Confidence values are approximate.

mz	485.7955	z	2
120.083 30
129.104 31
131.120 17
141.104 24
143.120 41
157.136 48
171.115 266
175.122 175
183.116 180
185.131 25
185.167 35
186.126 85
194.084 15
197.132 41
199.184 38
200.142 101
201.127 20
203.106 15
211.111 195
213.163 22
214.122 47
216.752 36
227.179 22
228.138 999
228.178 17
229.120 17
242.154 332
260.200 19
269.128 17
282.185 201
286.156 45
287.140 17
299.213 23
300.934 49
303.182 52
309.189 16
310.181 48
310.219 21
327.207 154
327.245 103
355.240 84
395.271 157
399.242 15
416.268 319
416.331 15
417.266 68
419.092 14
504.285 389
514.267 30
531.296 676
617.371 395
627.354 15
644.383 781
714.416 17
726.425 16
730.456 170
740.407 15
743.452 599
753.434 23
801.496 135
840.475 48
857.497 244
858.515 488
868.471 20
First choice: LNVLDLQR
Est. probability: 0.99
Next best: none close
Precursor mass error: +16.2 ppm; Cleavages seen: 7 of 7; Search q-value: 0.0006; Observed mass: 969.576 Da; Residues whose order the peaks leave open: none
Explained peaks:
120.083 30 (?)
129.104 31 (?)
131.120 17 (?)
141.104 24 (?)
143.120 41 (?)
157.136 48 (?)
171.115 266 (?)
175.122 175 (y1)
183.116 180 (?)
185.131 25 (?)
185.167 35 (int. VL-CO)
186.126 85 (int. NV-CO)
194.084 15 (?)
197.132 41 (?)
199.184 38 (?)
200.142 101 (a2)
201.127 20 (int. LD-CO)
203.106 15 (?)
211.111 195 (b2-NH3)
213.163 22 (int. VL)
214.122 47 (int. NV)
216.752 36 (?)
227.179 22 (?)
228.138 999 (b2)
228.178 17 (?)
229.120 17 (int. LD)
242.154 332 (?)
260.200 19 (?)
269.128 17 (?)
282.185 201 (?)
286.156 45 (y2-NH3)
287.140 17 (?)
299.213 23 (a3)
300.934 49 (?)
303.182 52 (y2)
309.189 16 (?)
310.181 48 (b3-NH3)
310.219 21 (?)
327.207 154 (b3)
327.245 103 (?)
355.240 84 (?)
395.271 157 (?)
399.242 15 (y3-NH3)
416.268 319 (y3)
416.331 15 (?)
417.266 68 (?)
419.092 14 (?)
504.285 389 (?)
514.267 30 (y4-NH3)
531.296 676 (y4)
617.371 395 (?)
627.354 15 (y5-NH3)
644.383 781 (y5)
714.416 17 (?)
726.425 16 (y6-NH3)
730.456 170 (?)
740.407 15 (?)
743.452 599 (y6)
753.434 23 (?)
801.496 135 (?)
840.475 48 (y7-NH3)
857.497 244 (y7)
858.515 488 (?)
868.471 20 (?)
Probable co-eluting peptide: IGALISIER, charge 2, m/z 486.31; its peaks: b2 171.115, b3 242.154, b4 355.240, y4 504.285, y5 617.371, y6 730.456, y7 801.496, y8 858.515

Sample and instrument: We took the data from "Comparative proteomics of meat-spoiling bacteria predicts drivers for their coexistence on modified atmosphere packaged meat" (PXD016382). Conditions of this sample: material: bacterial cells; medium: meat simulation medium; time: exponential growth phase. The digest was prepared with trypsin. Spectra were recorded on Q Exactive HF-X using HCD fragmentation.